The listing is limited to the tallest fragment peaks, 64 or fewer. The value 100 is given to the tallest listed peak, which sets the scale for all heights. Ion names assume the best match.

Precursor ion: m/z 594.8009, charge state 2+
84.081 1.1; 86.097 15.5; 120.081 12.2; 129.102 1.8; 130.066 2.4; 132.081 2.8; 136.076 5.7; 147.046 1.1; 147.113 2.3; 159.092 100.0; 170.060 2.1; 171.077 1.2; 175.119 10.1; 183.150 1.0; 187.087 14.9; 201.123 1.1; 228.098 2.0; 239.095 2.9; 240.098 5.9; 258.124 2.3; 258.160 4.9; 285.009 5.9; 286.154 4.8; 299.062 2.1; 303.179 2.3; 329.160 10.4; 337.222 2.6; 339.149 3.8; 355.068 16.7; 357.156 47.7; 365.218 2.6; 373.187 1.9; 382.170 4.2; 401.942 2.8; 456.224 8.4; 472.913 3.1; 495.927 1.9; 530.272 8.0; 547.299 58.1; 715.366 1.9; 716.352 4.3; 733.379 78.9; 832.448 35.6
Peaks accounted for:
immonium F	120.08
immonium W	159.09
b_2	171.08
y_1	175.12
int. AW	258.12
y_2-17	286.15
y_2	303.18
a_3	329.16
b_3-18	339.15
b_3	357.16
int. PFQ	373.19
b_4	456.22
y_4-17	530.27
y_4	547.30
y_5-17	716.35
y_5	733.38
y_6	832.45
ID: [Formyl]-AAWVWPFQR (confidence 90%)
Modifications: formylation on the N-terminus; Formula: C59H77N15O12; Theoretical neutral mass: 1187.5876 Da; Precursor error: -0.3 ppm; Explained intensity: 78%; Bond coverage: 6 of 8; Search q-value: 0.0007; Species: Sordaria macrospora; Measured neutral mass: 1187.587 Da; Residues whose order the peaks leave open: A1-A2, P6-F7

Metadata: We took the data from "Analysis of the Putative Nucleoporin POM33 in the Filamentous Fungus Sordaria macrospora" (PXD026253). The sample derives from Sordaria macrospora. The study asks which proteins interact with the putative nucleoporin POM33 in Sordaria macrospora, and whether it anchors the STRIPAK complex. TagRFP-T pulldowns from a POM33-TagRFP-T complemented deletion strain were compared with a free TagRFP-T control strain, with three biological replicates in two independent experiments, followed by label-free quantification. Conditions of this sample: material: mycelium; medium: biomalt maize medium (BMM), liquid; time: 3 days growth; extract: anti-TagRFP-T pulldown, in-gel tryptic digest. Proteins were cut into peptides with trypsin. Acquisition was done on Q Exactive HF. Note that fragments of known charge are reported as if singly charged.